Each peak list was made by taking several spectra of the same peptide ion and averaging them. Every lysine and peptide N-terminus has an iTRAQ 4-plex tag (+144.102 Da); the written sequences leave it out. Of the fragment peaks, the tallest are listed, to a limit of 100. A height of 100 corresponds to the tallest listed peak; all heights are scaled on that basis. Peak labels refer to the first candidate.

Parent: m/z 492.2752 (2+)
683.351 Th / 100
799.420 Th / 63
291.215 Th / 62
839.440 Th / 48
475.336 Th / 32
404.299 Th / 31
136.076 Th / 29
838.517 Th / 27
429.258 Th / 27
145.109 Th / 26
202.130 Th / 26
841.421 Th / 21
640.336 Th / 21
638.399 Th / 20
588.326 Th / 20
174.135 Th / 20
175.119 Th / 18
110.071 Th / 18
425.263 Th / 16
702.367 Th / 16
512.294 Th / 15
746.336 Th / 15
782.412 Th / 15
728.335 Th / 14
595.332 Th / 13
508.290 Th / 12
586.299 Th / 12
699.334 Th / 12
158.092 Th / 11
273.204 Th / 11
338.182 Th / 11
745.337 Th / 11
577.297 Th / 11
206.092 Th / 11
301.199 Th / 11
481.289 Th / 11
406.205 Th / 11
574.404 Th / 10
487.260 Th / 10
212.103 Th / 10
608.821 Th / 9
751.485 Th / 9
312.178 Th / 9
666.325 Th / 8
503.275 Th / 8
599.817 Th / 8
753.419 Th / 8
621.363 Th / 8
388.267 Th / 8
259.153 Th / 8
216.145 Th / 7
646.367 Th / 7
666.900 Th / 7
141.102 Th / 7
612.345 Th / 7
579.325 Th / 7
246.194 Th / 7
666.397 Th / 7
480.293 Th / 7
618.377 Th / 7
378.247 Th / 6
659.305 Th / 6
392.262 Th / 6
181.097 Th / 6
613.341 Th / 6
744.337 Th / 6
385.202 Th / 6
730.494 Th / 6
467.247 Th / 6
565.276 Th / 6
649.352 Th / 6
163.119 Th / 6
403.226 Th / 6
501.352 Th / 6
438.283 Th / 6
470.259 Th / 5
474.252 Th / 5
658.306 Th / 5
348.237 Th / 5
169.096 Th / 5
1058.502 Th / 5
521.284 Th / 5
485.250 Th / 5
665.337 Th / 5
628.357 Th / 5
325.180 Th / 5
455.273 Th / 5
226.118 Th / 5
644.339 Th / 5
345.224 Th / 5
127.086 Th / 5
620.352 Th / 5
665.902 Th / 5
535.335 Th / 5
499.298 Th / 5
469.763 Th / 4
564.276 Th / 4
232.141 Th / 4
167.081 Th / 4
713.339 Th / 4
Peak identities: 683.351 y5 | 136.076 Y immonium | 145.109 tag ion | 202.130 b1 | 174.135 a1 | 175.119 y1 | 782.412 y6 | 586.299 y4 | 158.092 y1-NH3 | 273.204 a2 | 338.182 y2 | 301.199 b2 | 481.289 b4-H2O | 666.325 y5-NH3 | 646.367 b5 | 618.377 a5 | 467.247 y3-H2O | 485.250 y3 | 665.337 y5-H2O | 628.357 b5-H2O | 499.298 b4
Leading candidate: GVPTFYR
Reliability: 99%
Molecular formula: C44[13C]3H70N11[15N]O11; Calculated mass: 982.5358 Da; Share of listed intensity explained: 28%; Backbone bonds with an ion: 6 of 6; Order taken from the database: none

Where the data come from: The sample comes from Plasmodium falciparum. Method used for fragmentation: HCD.